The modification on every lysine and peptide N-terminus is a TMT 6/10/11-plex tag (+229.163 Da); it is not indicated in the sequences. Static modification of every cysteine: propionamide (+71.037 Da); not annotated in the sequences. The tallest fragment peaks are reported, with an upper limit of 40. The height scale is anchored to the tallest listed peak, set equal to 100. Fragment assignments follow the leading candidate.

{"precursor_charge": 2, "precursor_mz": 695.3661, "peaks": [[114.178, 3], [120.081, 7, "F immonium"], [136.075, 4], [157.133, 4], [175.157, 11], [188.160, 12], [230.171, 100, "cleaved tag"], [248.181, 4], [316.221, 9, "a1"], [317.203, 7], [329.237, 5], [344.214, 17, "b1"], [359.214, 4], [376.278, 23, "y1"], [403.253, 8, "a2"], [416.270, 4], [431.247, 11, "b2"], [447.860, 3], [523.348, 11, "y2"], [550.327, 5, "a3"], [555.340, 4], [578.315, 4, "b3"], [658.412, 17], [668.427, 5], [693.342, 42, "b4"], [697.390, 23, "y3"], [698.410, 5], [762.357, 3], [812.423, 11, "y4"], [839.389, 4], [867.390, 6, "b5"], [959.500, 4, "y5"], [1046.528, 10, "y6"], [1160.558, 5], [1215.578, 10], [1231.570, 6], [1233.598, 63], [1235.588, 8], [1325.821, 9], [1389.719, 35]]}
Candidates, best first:
1. NSFDCFK [0.99]
Chemical formula: C57[13C]8H98N12[15N]2O17S | Bonds covered: 6 of 6 | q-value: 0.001 | Observed mass: 1388.718 Da

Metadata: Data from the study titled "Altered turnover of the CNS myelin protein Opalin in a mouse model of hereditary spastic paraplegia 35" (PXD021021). The sample was taken from Mus musculus. Conditions of this sample: material: brain myelin; mixed conditions: wild type and FA2H knockout at 6, 13 and 17 months. The enzyme used for digestion was trypsin. Data were collected on LTQ Orbitrap Velos. The peak lists were processed by MaxQuant, which moves fragments of known charge to their 1+ m/z.